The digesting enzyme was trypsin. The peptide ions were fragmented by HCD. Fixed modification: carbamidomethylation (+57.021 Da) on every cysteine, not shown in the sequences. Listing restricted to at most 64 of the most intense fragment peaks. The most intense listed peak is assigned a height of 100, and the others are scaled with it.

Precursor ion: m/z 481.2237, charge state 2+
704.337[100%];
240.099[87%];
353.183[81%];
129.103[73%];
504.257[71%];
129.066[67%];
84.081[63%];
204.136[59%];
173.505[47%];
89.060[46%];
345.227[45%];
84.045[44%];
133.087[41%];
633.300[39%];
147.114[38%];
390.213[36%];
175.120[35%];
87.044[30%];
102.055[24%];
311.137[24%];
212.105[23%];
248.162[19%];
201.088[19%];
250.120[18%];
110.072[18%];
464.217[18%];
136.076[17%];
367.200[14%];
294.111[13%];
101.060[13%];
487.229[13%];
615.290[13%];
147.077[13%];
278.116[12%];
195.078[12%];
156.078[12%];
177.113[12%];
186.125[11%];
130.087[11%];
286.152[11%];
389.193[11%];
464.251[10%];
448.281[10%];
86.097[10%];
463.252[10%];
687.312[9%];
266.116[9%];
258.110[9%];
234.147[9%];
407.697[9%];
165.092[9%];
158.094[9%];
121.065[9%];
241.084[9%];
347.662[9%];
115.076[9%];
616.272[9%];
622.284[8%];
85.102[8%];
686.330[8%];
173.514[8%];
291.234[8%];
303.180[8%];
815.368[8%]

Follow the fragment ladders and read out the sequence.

The uncharged mass of the precursor at m/z 481.2237 (2+) is 960.433 Da.

y ladder, read from the C-terminal end, beginning with water plus a proton (19.018):
y1 175.120: +156.102 = R
y2 303.180: +128.060 = Q
y3 390.213: +87.033 = S
y4 504.257: +114.044 = N
y5 633.300: +129.043 = E
y6 704.337: +71.037 = A
What remains between the final y ion and the whole peptide (MH+)? 257.10 = a gap (could be A + W, or C(+57.02) + P, or E + Q, in either order)

The steps fix [257.10 Da]AENSQR, where a mass stands for residues that they leave open.

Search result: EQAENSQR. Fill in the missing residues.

EQ weighs 257.101, for the gap of 257.10.
The peptide's calculated mass is 960.426 Da.

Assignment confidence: 99%
Assignments:
175.120 y1
303.180 y2
390.213 y3
504.257 y4
633.300 y5
704.337 y6
258.110 b2
158.094 y1-NH3
286.152 y2-NH3
487.229 y4-NH3
615.290 y5-H2O
616.272 y5-NH3
686.330 y6-H2O
687.312 y6-NH3
815.368 y7-NH3
407.697 y7-H2O++
240.099 b2-H2O
241.084 b2-NH3
311.137 b3-H2O
102.055 a1
84.045 imm. E-H2O